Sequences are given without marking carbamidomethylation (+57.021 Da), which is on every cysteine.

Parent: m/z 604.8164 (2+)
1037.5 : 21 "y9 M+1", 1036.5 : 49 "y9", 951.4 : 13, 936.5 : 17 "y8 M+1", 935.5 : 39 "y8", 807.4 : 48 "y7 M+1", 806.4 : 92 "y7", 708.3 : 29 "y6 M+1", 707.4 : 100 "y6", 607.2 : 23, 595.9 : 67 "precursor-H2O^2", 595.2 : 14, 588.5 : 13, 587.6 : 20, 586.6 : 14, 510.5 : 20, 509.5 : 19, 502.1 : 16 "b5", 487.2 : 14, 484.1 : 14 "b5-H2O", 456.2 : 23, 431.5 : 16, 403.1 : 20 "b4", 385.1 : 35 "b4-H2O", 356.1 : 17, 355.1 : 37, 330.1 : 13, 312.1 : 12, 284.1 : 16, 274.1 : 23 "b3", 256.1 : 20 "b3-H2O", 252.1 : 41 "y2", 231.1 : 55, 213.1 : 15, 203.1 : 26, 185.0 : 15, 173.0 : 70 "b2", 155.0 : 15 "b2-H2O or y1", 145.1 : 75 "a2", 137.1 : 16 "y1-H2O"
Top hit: TATEVTPQEPK(+8)
Confidence: 0.99
Other possibilities: none
Formula: C45[13C]6H85N11[15N]2O20
Intensity explained: 67%
Stretches of unproven order: T1-A2, T6-E9, P10-K11

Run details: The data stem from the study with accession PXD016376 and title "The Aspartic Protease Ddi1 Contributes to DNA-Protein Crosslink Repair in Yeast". The sample analysed here came from Saccharomyces cerevisiae. The sample: material: chromatin fraction. The protease here was trypsin. These are HCD spectra acquired on Orbitrap Fusion. Fragment m/z values are accurate only to about 0.5.